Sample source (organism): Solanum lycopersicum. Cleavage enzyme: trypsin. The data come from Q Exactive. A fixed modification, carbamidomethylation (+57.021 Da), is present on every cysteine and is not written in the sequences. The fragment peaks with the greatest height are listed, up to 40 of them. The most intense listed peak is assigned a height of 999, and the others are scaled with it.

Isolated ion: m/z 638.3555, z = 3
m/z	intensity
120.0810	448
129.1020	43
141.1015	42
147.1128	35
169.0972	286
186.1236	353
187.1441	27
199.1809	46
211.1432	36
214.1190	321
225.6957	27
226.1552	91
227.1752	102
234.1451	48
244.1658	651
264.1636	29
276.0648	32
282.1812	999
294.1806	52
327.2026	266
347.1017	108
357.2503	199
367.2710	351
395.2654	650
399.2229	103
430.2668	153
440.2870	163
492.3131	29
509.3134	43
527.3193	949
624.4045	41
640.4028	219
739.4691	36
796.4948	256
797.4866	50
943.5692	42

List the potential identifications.
NVILLACDAFGVLPPVSK (very strong)

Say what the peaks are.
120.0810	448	imm. F
129.1020	43	y1-H2O
141.1015	42	unassigned
147.1128	35	y1
169.0972	286	unassigned
186.1236	353	a2
187.1441	27	unassigned
199.1809	46	internal-IL-CO
211.1432	36	internal-LP
214.1190	321	b2
225.6957	27	unassigned
226.1552	91	unassigned
227.1752	102	internal-IL
234.1451	48	y2
244.1658	651	unassigned
264.1636	29	y5++
276.0648	32	internal-CD
282.1812	999	unassigned
294.1806	52	internal-PPV
327.2026	266	b3
347.1017	108	internal-ACD
357.2503	199	unassigned
367.2710	351	unassigned
395.2654	650	unassigned
399.2229	103	unassigned
430.2668	153	y4
440.2870	163	b4
492.3131	29	unassigned
509.3134	43	y5-H2O
527.3193	949	y5
624.4045	41	b6
640.4028	219	y6
739.4691	36	y7
796.4948	256	y8
797.4866	50	unassigned
943.5692	42	y9

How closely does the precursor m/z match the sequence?
The calculated m/z equals 638.3570; accordingly, the error equals -2.4 ppm.

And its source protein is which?
phosphoenolpyruvate carboxykinase (ATP) (LOC543812, A0A3Q7G9B3), residues 468 to 485; the same sequence is also encoded elsewhere (other genes: 3).